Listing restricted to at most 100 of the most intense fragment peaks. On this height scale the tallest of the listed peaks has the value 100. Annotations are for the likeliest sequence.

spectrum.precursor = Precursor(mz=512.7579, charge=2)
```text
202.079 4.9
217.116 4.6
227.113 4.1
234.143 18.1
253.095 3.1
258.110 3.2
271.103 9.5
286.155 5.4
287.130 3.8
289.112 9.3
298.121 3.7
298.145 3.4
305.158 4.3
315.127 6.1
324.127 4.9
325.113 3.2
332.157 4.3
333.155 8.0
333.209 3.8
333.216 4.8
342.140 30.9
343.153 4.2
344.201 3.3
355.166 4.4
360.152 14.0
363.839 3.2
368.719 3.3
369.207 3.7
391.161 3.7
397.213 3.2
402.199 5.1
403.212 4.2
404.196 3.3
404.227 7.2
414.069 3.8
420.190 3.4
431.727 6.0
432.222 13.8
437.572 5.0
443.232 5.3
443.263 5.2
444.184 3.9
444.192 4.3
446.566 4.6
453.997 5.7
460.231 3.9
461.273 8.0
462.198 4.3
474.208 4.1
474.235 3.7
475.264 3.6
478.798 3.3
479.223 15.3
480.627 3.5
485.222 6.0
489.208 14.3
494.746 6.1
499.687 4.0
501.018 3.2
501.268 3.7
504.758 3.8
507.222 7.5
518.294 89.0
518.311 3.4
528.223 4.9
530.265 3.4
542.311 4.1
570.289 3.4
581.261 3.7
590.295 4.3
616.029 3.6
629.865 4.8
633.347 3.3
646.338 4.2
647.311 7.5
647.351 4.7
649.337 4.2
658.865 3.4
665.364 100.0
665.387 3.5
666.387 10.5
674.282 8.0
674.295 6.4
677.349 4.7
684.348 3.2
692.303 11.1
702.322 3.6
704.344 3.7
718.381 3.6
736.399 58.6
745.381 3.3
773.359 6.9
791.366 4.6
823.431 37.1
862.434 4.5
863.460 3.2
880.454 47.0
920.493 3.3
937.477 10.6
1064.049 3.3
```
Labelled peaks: 234.143 y2; 333.216 y3; 461.273 y4; 518.294 y5; 665.364 y6; 736.399 y7; 823.431 y8; 880.454 y9; 937.477 y10; 202.079 b3; 289.112 b4; 360.152 b5; 507.222 b6; 692.303 b8; 791.366 b9; 460.231 b10++; 217.116 y2-NH3; 443.263 y4-H2O; 501.268 y5-NH3; 647.351 y6-H2O; 718.381 y7-H2O; 403.212 y8-H2O++; 862.434 y9-H2O; 431.727 y9-H2O++; 432.222 y9-NH3++; 271.103 b4-H2O; 342.140 b5-H2O; 489.208 b6-H2O; 674.295 b8-H2O; 773.359 b9-H2O; 332.157 a5; 479.223 a6; 333.155 int FGQ; 404.196 int AFGQ
Putative peptide: SGGSAFGQVKS
P(correct): 99%
Monoisotopic mass: 1023.4985 Da
Matched intensity: 67%
Bonds covered: 10 of 10
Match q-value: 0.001

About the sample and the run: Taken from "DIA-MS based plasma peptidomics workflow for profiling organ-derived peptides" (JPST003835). Sample source (organism): Mus musculus. These are peptides measured without any protease digest. Acquisition was done on timsTOF HT.